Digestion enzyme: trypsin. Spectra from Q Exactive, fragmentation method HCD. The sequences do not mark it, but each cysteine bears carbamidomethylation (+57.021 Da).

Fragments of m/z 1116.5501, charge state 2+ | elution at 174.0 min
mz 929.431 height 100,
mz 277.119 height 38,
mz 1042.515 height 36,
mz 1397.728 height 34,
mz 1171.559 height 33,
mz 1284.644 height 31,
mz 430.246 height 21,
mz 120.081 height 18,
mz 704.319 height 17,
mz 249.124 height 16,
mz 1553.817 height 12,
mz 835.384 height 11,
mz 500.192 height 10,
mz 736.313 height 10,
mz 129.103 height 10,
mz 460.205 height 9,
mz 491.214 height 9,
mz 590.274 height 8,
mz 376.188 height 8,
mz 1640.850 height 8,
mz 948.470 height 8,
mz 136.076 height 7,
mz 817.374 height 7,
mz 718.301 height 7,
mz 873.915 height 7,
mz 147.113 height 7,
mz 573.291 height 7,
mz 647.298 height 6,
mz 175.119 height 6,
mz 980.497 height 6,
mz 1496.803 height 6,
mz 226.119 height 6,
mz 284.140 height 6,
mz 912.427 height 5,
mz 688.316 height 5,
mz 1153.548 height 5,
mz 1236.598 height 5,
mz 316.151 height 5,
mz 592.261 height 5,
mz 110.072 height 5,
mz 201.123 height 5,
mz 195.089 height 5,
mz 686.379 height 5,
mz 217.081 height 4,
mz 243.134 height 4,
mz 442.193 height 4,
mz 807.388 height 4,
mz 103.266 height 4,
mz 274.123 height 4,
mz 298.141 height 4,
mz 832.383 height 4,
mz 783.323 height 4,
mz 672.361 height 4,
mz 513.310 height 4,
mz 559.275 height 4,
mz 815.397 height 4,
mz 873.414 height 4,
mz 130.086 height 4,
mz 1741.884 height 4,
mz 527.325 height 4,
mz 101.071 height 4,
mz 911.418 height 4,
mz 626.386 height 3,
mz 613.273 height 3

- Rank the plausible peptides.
  FEVDTSGVLLELPQGGCPWK
Assignment confidence: 0.99
Also possible: none

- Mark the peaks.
  imm(Q) = 101.07; imm(F) = 120.08; y1-H2O = 129.10; y1-NH3 = 130.09; y1 = 147.11; int(DT) = 217.08; int(PQ) = 226.12; int(LE) = 243.13; a2 = 249.12; b2 = 277.12; int(PW) = 284.14; int(VDT-H2O) = 298.14; int(VDT) = 316.15; b3 = 376.19; y3 = 430.25; b4 = 491.21; int(PQGGC) = 500.19; y4 = 590.27; b5 = 592.26; y5 = 647.30; y6 = 704.32; b7-H2O = 718.30; b7 = 736.31; a8 = 807.39; b8-H2O = 817.37; y7 = 832.38; b8 = 835.38; y8 = 929.43; b9 = 948.47; y9 = 1042.52; y10-H2O = 1153.55; y10 = 1171.56; y11 = 1284.64; y12 = 1397.73; y13 = 1496.80; y14 = 1553.82; y15 = 1640.85; y16 = 1741.88

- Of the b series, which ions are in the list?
  b2, b3, b4, b5, b7, b8 and b9.

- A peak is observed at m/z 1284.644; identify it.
  Ion: y11. m/z: 1284.644. Corresponds to the last 11 residues (LELPQGGCPWK), charge 1+.